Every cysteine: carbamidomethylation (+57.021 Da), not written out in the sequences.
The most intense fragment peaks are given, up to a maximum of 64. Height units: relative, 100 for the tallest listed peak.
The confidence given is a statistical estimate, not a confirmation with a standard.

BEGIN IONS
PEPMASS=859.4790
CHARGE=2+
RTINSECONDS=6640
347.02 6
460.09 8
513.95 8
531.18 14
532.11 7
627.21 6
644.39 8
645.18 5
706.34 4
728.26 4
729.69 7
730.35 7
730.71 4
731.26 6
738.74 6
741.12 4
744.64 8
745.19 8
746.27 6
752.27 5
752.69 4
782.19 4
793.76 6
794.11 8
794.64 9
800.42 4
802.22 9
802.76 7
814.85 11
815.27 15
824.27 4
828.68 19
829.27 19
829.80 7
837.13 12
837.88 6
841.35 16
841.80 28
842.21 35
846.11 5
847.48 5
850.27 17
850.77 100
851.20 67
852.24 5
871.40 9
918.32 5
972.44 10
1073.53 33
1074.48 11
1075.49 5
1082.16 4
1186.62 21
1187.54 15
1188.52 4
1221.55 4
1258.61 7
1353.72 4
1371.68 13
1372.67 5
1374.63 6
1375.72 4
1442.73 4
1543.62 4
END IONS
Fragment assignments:
- 347.02: y3
- 460.09: y4
- 531.18: y5
- 644.39: y6
- 871.40: y8
- 972.44: y9
- 1073.53: y10
- 1186.62: y11
- 1374.63: y13
- 752.27: y14²⁺
- 532.11: b5
- 746.27: b7
- 847.48: b8
- 1074.48: b10
- 1258.61: b12
- 1371.68: b13
- 1442.73: b14
- 1543.62: b15
- 627.21: b6-H2O
- 728.26: b7-H2O
- 829.27: b8-H2O
- 1353.72: b13-H2O
- 850.77: precursor-H2O²⁺
- 851.20: precursor-NH3²⁺
- 1075.49: b10 M+1
- 1372.67: b13 M+1
- 1375.72: y13 M+1
Shortlist:
* TIEGMITTNILALATR (high, 99%)
Modifications: none
Molecular formula: C74H132N20O24S
Measured neutral mass: 1716.943 Da
Order not shown by the fragments: T1-I2, G4-M5, N9-I10

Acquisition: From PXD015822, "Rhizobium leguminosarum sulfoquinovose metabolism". The sample was sourced from Rhizobium cf. leguminosarum. The sample: material: whole cell lysate; treatment: sulfoquinovose. Digestion enzyme: trypsin. Mass spectrometer LTQ Orbitrap Elite, fragmentation CID. Expect fragment mass errors of up to 0.5 m/z.